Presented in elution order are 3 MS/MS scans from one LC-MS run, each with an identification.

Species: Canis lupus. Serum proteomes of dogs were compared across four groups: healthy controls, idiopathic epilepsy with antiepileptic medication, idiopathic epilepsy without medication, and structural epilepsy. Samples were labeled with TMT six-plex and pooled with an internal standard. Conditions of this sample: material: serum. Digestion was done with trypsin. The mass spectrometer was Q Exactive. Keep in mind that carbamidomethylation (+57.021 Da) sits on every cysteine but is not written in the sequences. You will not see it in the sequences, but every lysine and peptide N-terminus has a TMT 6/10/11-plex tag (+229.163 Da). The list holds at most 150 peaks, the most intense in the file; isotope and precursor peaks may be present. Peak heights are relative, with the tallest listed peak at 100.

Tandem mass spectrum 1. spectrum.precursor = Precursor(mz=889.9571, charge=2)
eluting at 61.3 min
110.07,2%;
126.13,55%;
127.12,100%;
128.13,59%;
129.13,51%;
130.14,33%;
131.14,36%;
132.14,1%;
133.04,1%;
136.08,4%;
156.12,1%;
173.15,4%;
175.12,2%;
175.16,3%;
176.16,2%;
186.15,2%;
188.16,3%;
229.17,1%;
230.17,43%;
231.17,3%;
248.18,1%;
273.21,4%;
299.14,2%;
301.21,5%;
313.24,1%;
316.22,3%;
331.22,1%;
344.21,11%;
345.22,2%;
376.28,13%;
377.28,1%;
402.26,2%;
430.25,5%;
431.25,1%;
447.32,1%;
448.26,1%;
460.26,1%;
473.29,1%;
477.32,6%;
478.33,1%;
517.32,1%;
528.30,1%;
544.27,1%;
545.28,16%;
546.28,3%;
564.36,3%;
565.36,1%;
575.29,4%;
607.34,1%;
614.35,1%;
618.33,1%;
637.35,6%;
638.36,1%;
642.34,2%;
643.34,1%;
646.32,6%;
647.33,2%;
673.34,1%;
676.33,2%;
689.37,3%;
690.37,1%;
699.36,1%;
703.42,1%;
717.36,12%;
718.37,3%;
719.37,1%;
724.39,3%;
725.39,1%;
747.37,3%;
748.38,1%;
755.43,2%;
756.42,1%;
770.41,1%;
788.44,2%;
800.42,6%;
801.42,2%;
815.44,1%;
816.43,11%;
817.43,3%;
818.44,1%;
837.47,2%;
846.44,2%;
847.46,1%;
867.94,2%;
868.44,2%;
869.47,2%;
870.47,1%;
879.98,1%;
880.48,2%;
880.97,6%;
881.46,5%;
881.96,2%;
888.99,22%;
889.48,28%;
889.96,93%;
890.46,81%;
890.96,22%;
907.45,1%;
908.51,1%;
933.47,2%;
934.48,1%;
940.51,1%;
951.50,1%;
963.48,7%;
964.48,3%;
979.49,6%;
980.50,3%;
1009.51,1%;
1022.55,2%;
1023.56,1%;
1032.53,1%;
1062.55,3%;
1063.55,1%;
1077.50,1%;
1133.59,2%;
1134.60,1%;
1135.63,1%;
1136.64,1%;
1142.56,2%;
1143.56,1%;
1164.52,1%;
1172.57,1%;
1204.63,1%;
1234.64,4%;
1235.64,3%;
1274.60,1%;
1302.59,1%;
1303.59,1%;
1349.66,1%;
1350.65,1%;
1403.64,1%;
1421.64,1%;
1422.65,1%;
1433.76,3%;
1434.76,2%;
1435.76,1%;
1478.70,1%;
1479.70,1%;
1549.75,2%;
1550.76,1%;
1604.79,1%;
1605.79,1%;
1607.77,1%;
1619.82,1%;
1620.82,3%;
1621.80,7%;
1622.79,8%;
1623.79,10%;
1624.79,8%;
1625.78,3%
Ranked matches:
* TEDTAVYYCAK - 0.90
Calculated monoisotopic mass: 1777.8962 Da
Bonds covered: 10 of 10
Interpreted peaks: 127.12 [tag reporter], 889.96 [p 2+], 890.46 [p 2+ M+1], 128.13 [tag reporter], 126.13 [tag reporter], 129.13 [tag reporter], 230.17 [cleaved tag], 131.14 [tag reporter], 130.14 [tag reporter], 890.96 [p 2+ M+2], 376.28 [y1], 880.97 [p-H2O 2+], 881.46 [p-H2O 2+ M+1], 136.08 [Y immonium], 575.29 [b3], 747.37 [b5], 231.17 [cleaved tag M+1], 846.44 [b6], 676.33 [b4], 933.47 [y5], 881.96 [p-H2O 2+ M+2], 607.34 [y3], 1009.51 [b7], 447.32 [y2], 770.41 [y4], 377.28 [y1 M+1], 132.14 [tag reporter M+1], 460.26 [b2], 1204.63 [y8], 133.04 [C(cam) immonium], 331.22 [b1], 748.38 [b5 M+1], 818.44 [a6], 1172.57 [b8], 934.48 [y5 M+1], 1032.53 [y6], 719.37 [a5], 1403.64 [b10]
Another precursor seems to contribute: NPSNLNALCSTK, charge 2, m/z 888.99; its peaks: 477.32 [y2], 528.30 [b3], 564.36 [y3], 642.34 [b4], 724.39 [y4], 755.43 [b5], 837.47 [y5], 869.47 [b6], 908.51 [y6], 940.51 [b7], 1022.55 [y7], 1135.63 [y8], 1433.76 [y11]

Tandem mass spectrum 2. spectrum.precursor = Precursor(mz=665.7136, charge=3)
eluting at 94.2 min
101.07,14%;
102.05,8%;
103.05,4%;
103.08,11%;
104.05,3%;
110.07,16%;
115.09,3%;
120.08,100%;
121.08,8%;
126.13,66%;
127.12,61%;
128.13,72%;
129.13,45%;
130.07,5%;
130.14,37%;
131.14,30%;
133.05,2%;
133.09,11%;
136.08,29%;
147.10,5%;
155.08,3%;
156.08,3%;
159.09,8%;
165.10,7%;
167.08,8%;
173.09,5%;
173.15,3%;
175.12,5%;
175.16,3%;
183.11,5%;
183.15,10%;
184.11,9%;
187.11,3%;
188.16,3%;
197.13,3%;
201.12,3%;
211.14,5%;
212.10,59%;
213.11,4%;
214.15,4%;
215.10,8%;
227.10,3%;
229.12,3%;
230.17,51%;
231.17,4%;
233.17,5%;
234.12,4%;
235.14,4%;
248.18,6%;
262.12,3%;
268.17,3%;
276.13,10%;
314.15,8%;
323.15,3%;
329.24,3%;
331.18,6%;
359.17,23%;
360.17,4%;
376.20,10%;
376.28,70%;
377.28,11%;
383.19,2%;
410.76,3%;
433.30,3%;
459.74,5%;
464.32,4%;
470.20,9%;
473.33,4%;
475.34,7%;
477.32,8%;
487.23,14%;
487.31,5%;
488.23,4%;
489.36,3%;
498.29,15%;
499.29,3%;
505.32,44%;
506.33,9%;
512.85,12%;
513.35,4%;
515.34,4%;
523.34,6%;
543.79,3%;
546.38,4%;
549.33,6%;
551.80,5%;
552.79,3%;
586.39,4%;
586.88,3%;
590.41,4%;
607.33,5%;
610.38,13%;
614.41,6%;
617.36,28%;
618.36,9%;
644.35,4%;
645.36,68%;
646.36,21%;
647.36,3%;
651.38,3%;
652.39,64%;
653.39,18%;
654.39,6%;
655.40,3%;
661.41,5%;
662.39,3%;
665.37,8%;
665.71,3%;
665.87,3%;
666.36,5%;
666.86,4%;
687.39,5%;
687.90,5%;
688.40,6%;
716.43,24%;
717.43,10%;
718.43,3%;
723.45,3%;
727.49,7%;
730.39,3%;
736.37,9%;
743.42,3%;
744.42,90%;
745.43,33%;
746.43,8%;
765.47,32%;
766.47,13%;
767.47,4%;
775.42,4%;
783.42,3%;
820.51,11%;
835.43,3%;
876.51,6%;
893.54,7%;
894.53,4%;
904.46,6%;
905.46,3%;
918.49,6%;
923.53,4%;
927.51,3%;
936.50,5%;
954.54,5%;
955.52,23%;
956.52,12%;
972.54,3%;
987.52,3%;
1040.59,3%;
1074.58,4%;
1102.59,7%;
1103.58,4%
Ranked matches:
* PGGGFVPNFQLFEK - 0.90
Calculated monoisotopic mass: 1994.1031 Da
Bonds covered: 9 of 13
Interpreted peaks: 120.08 [F immonium], 744.42 [b6], 128.13 [tag reporter], 376.28 [y1], 645.36 [b5], 126.13 [tag reporter], 652.39 [y3], 127.12 [tag reporter], 212.10 [int PN], 230.17 [cleaved tag], 129.13 [tag reporter], 505.32 [y2], 130.14 [tag reporter], 745.43 [b6 M+1], 765.47 [y4], 131.14 [tag reporter], 617.36 [a5], 716.43 [a6], 359.17 [int PNF], 955.52 [b8], 646.36 [b5 M+1], 653.39 [y3 M+1], 498.29 [b4], 487.23 [int PNFQ], 101.07 [Q immonium], 766.47 [y4 M+1], 956.52 [b8 M+1], 377.28 [y1 M+1], 717.43 [a6 M+1], 276.13 [int FQ], 506.33 [y2 M+1], 618.36 [a5 M+1], 184.11 [int PN-CO], 121.08 [F immonium M+1], 102.05 [E immonium], 746.43 [b6 M+2], 893.54 [y5], 1102.59 [b9], 876.51 [y5-NH3], 654.39 [y3 M+2], 487.31 [y2-H2O], 1103.58 [b9 M+1], 231.17 [cleaved tag M+1], 360.17 [int PNF M+1], 213.11 [int PN M+1], 488.23 [int PNFQ M+1], 234.12 [int NF-CO], 197.13 [int VP], 499.29 [b4 M+1], 647.36 [b5 M+2], 718.43 [a6 M+2], 262.12 [int NF], 655.40 [y3 M+3], 665.71 [p 3+]

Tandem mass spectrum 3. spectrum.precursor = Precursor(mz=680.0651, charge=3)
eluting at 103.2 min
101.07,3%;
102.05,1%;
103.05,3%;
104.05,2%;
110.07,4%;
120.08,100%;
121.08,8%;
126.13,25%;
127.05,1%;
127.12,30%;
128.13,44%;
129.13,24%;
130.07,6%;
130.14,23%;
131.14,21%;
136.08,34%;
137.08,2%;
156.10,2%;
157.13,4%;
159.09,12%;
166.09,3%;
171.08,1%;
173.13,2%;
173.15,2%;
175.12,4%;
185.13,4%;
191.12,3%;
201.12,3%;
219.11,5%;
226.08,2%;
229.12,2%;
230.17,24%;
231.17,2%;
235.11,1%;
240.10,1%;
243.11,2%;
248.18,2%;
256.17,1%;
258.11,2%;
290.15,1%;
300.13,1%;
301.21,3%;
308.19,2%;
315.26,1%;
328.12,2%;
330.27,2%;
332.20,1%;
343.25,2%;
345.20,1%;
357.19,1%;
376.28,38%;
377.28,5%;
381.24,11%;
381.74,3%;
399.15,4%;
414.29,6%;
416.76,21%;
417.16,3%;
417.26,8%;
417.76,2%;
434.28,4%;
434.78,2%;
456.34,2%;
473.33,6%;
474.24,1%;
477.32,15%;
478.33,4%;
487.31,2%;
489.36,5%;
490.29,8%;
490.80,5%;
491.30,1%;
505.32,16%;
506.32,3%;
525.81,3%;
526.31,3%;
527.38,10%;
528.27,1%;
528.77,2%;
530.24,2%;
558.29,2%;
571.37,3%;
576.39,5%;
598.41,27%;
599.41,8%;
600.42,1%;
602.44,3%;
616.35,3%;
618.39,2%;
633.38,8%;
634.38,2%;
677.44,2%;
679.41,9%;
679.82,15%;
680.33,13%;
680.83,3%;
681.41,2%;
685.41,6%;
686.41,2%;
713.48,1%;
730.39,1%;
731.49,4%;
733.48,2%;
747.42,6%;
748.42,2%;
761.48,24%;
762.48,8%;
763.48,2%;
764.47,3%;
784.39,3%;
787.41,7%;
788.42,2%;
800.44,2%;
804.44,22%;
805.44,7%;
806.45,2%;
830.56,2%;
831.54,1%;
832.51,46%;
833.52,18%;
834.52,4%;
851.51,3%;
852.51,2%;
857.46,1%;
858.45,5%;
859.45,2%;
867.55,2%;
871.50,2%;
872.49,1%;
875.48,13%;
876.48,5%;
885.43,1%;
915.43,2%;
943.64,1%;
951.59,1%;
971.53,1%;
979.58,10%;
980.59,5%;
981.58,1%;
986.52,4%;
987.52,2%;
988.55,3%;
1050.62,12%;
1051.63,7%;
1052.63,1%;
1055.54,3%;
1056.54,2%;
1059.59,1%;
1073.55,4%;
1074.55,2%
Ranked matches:
* ALLAYAFALAGNQEK - 0.99
Calculated monoisotopic mass: 2037.1665 Da
Bonds covered: 14 of 14
Species: Canis lupus
Interpreted peaks: 120.08 [F immonium], 832.51 [b6], 128.13 [tag reporter], 376.28 [y1], 136.08 [Y immonium], 127.12 [tag reporter], 598.41 [b4], 126.13 [tag reporter], 761.48 [b5], 230.17 [cleaved tag], 129.13 [tag reporter], 130.14 [tag reporter], 804.44 [y5], 131.14 [tag reporter], 833.52 [b6 M+1], 505.32 [y2], 875.48 [y6], 1050.62 [b8], 979.58 [b7], 527.38 [b3], 121.08 [F immonium M+1], 762.48 [b5 M+1], 633.38 [y3], 599.41 [b4 M+1], 805.44 [y5 M+1], 787.41 [y5-NH3], 1051.63 [b8 M+1], 747.42 [y4], 414.29 [b2], 219.11 [int AF], 377.28 [y1 M+1], 876.48 [y6 M+1], 980.59 [b7 M+1], 858.45 [y6-NH3], 834.52 [b6 M+2], 157.13 [int LA-CO], 185.13 [int LA], 616.35 [y3-NH3], 301.21 [b1], 506.32 [y2 M+1], 101.07 [Q immonium], 191.12 [int AF-CO], 988.55 [y7], 137.08 [Y immonium M+1], 788.42 [y5-NH3 M+1], 487.31 [y2-H2O], 859.45 [y6-NH3 M+1], 231.17 [cleaved tag M+1], 763.48 [b5 M+2], 806.45 [y5 M+2], 308.19 [y3-H2O 2+], 243.11 [int NQ], 733.48 [a5], 748.42 [y4 M+1], 634.38 [y3 M+1], 258.11 [int QE], 235.11 [int AY], 600.42 [b4 M+2], 290.15 [int AFA], 857.46 [y6-H2O], 730.39 [y4-NH3], 240.10 [int QE-H2O], 951.59 [a7], 971.53 [y7-NH3], 102.05 [E immonium], 256.17 [int ALA], 300.13 [int GNQ], 1052.63 [b8 M+2], 332.20 [int FAL]